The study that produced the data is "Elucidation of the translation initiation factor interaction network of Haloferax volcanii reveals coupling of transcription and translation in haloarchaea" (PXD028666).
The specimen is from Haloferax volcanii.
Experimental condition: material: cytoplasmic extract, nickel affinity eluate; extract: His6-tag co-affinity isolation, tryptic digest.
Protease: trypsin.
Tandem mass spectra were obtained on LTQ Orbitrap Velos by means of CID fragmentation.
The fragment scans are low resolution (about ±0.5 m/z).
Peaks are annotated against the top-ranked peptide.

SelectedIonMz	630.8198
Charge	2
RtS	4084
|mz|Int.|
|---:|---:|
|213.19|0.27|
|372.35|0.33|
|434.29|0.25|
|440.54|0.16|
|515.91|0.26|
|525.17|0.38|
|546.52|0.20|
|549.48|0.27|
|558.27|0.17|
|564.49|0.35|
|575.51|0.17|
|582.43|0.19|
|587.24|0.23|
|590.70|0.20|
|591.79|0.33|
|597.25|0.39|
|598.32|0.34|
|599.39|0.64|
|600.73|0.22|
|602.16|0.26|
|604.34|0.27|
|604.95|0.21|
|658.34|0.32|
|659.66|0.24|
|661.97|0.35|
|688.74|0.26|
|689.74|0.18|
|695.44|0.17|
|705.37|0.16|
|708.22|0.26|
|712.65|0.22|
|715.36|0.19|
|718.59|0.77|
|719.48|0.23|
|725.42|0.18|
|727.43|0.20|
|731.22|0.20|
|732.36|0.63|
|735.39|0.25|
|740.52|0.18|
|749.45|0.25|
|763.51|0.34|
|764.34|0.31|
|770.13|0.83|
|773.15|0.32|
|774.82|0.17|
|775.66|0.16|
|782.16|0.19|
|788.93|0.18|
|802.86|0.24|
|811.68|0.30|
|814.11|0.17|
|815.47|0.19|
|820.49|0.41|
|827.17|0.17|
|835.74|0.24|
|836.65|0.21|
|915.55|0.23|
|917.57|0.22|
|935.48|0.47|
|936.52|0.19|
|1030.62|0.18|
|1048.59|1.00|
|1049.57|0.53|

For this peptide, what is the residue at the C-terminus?
Aspartate [D].

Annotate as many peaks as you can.
- 434.29: y4
- 763.51: y7 +TLD
- 820.49: y8 +G
- 935.48: y9 +D
- 1048.59: y10 +I
- 525.17: y10 2+
- 213.19: b2 +LV
- 599.39: b6
- 712.65: b7 +L
- 564.49: b11 2+
- 936.52: y9 isotope
- 1049.57: y10 isotope

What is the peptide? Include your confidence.
LVIDGTLDGKDD
Estimated probability: 99%

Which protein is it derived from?
HTH domain-containing protein (FQA18_02045, A0A6C0UTW8), residues 145 to 156 (not unique: other genes encoding it, 1).

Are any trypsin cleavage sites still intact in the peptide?
The chain stayed uncut after K10, which makes 1.

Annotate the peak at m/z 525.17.
m/z: 525.17 | Ion: y10 2+ | Description: the last 10 residues (IDGTLDGKDD), charge 2+